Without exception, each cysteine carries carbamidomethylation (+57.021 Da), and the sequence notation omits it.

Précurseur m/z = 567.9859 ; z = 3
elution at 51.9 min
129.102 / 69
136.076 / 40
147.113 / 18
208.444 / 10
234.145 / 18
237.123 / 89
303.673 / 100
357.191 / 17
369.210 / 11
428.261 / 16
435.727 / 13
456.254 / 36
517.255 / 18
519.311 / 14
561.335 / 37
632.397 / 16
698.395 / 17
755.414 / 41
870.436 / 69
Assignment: RAEVKEEDILATLSK 90%
Formula: C73H128N20O26; Monoisotopic mass: 1700.9309 Da; Explained intensity: 32%; Backbone bonds with an ion: 6 of 14; Organism: Streptococcus mutans; Stretches of unproven order: R1-E3, K5-I9, A11-L13
What each peak is:
y1-H2O 129.10
b4 456.25
y1 147.11
y2 234.15
b3 357.19
y6 632.40
a4 428.26
y5 519.31

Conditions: Organism: Streptococcus mutans serotype C. Sample conditions: material: cytoplasmic membrane; medium: Terleckyj defined medium; genotype: wild type. The enzyme used for digestion was trypsin. Recorded on Q Exactive HF.